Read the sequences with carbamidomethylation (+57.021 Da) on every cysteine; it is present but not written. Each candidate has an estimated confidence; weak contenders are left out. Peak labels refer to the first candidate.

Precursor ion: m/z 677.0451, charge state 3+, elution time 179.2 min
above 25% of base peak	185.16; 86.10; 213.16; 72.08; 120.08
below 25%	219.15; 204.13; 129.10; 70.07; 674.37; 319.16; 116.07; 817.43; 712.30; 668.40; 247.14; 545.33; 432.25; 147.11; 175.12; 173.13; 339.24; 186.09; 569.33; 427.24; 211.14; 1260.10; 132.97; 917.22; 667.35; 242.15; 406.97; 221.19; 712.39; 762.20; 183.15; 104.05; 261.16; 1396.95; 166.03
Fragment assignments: nothing assigned
What it could be: no reliable match
Neutral mass: 2028.113 Da

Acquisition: The biological material was derived from Cryptococcus neoformans VNI. Sample details: strain: clinical isolate 2807 (VNI); material: cytoplasmic protein extract of yeast cells; medium: minimal medium. Protease: trypsin. Spectra were acquired on Q Exactive HF.